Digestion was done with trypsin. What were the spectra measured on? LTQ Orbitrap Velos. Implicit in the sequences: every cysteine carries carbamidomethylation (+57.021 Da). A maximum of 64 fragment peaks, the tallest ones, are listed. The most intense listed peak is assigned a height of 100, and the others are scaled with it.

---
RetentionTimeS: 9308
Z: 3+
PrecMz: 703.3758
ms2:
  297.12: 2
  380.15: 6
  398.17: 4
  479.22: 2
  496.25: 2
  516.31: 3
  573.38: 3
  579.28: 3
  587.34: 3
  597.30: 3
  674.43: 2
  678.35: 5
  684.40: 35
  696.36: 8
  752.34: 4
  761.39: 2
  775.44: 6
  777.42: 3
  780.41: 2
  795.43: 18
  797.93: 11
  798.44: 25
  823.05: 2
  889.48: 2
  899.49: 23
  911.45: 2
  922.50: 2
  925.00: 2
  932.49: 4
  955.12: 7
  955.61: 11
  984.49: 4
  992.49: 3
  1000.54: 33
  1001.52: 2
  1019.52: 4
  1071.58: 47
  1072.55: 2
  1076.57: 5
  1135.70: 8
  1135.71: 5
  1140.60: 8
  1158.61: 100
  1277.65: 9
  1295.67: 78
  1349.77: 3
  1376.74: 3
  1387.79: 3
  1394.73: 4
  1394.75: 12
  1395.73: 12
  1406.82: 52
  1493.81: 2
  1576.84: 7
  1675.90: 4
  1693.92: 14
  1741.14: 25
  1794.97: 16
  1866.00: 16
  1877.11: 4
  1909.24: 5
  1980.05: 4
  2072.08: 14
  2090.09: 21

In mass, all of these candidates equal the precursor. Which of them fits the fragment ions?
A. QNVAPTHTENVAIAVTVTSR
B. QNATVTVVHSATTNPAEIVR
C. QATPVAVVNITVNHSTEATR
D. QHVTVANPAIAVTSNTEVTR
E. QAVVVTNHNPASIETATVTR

QNATVTVVHSATTNPAEIVR, choice B. Looking at matched b and y ions, we get 2 for A, 17 for B, 1 for C, 1 for D and 2 for E.

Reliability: 0.99
Identified fragments: 516.31 y4, 587.34 y5, 684.40 y6, 798.44 y7, 899.49 y8, 1000.54 y9, 1071.58 y10, 1158.61 y11, 1295.67 y12, 1394.75 y13, 1493.81 y14, 797.93 y15²⁺, 1693.92 y16, 1794.97 y17, 1866.00 y18, 1980.05 y19, 761.39 b15²⁺, 1140.60 y11-H2O, 1277.65 y12-H2O, 1576.84 y15-H2O, 1675.90 y16-H2O, 889.48 y17-NH3²⁺, 297.12 b3-NH3, 398.17 b4-NH3, 496.25 b5-H2O, 597.30 b6-H2O, 696.36 b7-H2O, 795.43 b8-H2O, 932.49 b9-H2O, 1019.52 b10-H2O